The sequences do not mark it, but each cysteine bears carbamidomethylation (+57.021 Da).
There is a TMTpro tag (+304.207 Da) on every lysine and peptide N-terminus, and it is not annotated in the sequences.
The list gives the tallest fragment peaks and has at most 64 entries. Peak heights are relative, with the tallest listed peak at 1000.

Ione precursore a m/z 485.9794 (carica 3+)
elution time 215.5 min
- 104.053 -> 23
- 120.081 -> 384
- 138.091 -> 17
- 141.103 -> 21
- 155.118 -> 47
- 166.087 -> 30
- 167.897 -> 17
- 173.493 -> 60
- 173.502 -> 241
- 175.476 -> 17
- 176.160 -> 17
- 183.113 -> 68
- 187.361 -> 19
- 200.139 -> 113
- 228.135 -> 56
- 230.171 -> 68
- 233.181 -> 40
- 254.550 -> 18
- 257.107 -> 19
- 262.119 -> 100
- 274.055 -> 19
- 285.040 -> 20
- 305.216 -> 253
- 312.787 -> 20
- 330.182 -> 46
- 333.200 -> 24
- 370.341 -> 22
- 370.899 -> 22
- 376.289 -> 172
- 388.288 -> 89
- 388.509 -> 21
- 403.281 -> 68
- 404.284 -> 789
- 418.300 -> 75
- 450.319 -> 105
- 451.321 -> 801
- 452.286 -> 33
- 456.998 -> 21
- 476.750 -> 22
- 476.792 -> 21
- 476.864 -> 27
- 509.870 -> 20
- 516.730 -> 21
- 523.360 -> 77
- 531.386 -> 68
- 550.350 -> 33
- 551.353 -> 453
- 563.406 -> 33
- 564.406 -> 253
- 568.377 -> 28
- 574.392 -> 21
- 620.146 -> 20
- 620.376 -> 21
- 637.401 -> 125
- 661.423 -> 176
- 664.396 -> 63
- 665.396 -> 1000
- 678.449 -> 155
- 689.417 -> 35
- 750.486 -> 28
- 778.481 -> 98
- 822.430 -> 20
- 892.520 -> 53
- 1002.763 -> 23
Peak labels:
451.321: y(1)+ +K
564.406: y(2)+ +L
678.449: y(3)+ +N
404.284: b(1)+ +V
551.353: b(2)+ +F
665.396: b(3)+ +N
778.481: b(4)+ +I
892.520: b(5)+ +N
661.423: y(3)-NH3+
376.289: a(1)+
523.360: a(2)+
637.401: a(3)+
750.486: a(4)+
200.139: NI-CO internal
228.135: NI internal
262.119: FN internal
120.081: imm. F
305.216: cleaved tag
Ranking:
1. VFNINLK - 98%
Modified residues: only the fixed ones
Precursor mass error: +3.9 ppm
Share of listed intensity explained: 74%
Cleavages seen: 6 of 6
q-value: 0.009
Residues the ladder does not order: none

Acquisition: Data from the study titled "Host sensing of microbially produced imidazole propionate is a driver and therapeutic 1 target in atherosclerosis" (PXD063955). This sample is of Mus musculus origin. The study tests whether the microbial metabolite imidazole propionate (ImP) drives atherosclerosis through the imidazoline-1 receptor in myeloid cells. Mouse bone marrow-derived macrophages and embryonic fibroblasts were treated in vitro with or without ImP (10 µM), with or without the receptor antagonist AGN192403, for 3 h, then analysed by proteomics and phosphoproteomics. The proteins had been digested by trypsin. Instrument: Orbitrap Fusion; fragmentation: HCD.